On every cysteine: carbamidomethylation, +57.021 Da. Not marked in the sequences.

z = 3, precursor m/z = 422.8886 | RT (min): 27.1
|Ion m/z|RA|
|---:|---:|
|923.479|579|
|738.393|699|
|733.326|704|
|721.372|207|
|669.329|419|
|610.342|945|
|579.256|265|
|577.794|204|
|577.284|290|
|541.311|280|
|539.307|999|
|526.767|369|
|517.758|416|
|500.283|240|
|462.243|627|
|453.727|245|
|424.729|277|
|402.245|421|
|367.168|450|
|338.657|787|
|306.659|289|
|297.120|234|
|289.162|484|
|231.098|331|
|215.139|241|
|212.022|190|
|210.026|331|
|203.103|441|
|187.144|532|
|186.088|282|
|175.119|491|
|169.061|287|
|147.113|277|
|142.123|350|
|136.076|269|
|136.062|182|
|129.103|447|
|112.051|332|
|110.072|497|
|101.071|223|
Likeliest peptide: ITEGQQAHINR (0.99)
PTMs: none | Monoisotopic mass: 1265.6476 Da | Error: -2.9 ppm | Share of listed intensity explained: 58% | Bonds covered: 9 of 10 | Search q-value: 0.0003 | Source protein: Putative outer membrane protein (PBR_0535, D8DZS0) | Location: 363-373 | Precursor neutral mass: 1265.644 Da | Stretches of unproven order: G4-Q5
Matched peaks:
mz,ion
175.119,y1
289.162,y2
402.245,y3
539.307,y4
610.342,y5
738.393,y6
923.479,y8
462.243,y8²⁺
526.767,y9²⁺
577.284,y10²⁺
215.139,b2
721.372,y6-NH3
453.727,y8-NH3²⁺
517.758,y9-H2O²⁺
187.144,a2
186.088,int GQ
203.103,int TE-CO
231.098,int TE
101.071,Imm-Q
110.072,Imm-H

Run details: In terms of species, the sample is from Segatella baroniae B14. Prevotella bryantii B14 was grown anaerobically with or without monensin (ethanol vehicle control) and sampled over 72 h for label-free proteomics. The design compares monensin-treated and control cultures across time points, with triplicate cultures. Conditions of this sample: strain: B14; material: cells; medium: M2-B. Digested with trypsin. Spectra were recorded on Q Exactive HF using HCD fragmentation.